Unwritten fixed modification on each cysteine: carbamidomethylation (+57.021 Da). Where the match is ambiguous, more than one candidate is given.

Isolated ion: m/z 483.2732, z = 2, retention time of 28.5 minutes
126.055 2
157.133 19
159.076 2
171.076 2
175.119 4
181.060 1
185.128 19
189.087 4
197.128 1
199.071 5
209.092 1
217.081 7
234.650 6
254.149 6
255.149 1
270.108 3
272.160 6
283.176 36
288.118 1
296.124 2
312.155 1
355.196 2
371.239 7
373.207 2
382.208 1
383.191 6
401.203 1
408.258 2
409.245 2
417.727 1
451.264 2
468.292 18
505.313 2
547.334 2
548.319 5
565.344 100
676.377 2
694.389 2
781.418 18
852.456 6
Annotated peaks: 175.12 y1 +R, 371.24 y3 +PV, 468.29 y4 +P, 234.65 y4^2, 565.34 y5 +P, 283.18 y5^2, 694.39 y6 +E, 781.42 y7 +S, 852.46 y8 +A, 185.13 b2 +IA, 272.16 b3 +S, 401.20 b4 +E, 451.26 y4-NH3, 548.32 y5-NH3, 676.38 y6-H2O, 382.21 y7-H2O^2, 417.73 y8-H2O^2, 254.15 b3-H2O, 383.19 b4-H2O, 157.13 a2, 373.21 a4, 159.08 int AS, 189.09 int SE-CO, 197.13 int PV, 199.07 int SE-H2O, 217.08 int SE, 270.11 int ASE-H2O, 288.12 int ASE
Potential peptides:
  IASEPPPVR (prob. 99%)
Mods: none; Monoisotopic mass: 964.5342 Da; Error: -2.4 ppm; Explained intensity: 93%; Backbone bonds with an ion: 7 of 8; Protein: Mitogen-activated protein kinase kinase kinase 14 (MAP3K14, Q99558); Residues: 608-616; Organism: Homo sapiens; Observed mass: 964.532 Da; Order not shown by the fragments: P7-V8

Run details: Biological source: Homo sapiens. Digest: trypsin. The technique used to fragment the peptides was HCD.